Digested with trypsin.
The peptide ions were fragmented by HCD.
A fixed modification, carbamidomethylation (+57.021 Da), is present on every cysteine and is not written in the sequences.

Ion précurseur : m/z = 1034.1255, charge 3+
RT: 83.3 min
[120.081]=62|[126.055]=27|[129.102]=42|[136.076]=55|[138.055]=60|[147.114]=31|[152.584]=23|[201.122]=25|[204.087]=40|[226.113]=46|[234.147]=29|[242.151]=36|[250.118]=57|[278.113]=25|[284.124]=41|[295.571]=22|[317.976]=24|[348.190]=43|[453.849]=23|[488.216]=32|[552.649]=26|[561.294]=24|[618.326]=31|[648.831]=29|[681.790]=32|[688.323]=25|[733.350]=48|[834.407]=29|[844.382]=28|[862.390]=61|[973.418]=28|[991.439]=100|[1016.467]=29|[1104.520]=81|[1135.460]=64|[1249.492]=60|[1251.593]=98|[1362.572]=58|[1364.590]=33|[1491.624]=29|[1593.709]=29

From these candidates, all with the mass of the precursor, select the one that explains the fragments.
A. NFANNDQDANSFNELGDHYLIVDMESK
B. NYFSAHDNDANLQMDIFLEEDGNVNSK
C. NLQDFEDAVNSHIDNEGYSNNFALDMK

Option B, NYFSAHDNDANLQMDIFLEEDGNVNSK. Matches among the b and y ions: 2 for A, 15 for B and 1 for C.

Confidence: 0.99
Annotated peaks: 120.081: imm(F) | 129.102: y1-H2O | 136.076: imm(Y) | 147.114: y1 | 234.147: y2 | 242.151: int LQ | 250.118: a2 | 278.113: b2 | 348.190: y3 | 488.216: int LQMD | 561.294: y5 | 618.326: y6 | 681.790: b12^2 | 733.350: y7 | 844.382: y8-H2O | 862.390: y8 | 973.418: y9-H2O | 991.439: y9 | 1104.520: y10 | 1135.460: b10 | 1249.492: b11 | 1251.593: y11 | 1362.572: b12 | 1593.709: y14-NH3